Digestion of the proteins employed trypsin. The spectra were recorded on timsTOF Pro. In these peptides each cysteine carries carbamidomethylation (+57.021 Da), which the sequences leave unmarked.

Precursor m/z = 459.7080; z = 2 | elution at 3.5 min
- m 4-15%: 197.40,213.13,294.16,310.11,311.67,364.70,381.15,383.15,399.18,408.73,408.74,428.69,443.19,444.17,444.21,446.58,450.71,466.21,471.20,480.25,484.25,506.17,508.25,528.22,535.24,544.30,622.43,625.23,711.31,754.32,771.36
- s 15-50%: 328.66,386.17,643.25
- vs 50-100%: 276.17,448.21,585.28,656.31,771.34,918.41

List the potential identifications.
FDAHGDTR, 99%

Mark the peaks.
m/z 276.17: y2
m/z 310.11: int(HGD)
m/z 328.66: y6(2+)
m/z 386.17: y7(2+)
m/z 448.21: y4
m/z 450.71: p-H2O(2+)
m/z 471.20: b4
m/z 528.22: b5
m/z 585.28: y5
m/z 625.23: b6-H2O
m/z 643.25: b6
m/z 656.31: y6
m/z 754.32: y7-NH3
m/z 771.34: y7
m/z 918.41: p

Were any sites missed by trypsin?
There are none.

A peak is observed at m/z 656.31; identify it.
The peak at m/z 656.31 is the ion y6, which here means the last 6 residues (AHGDTR), charge 1+.

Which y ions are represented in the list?
y2, y4, y5, y6 and y7.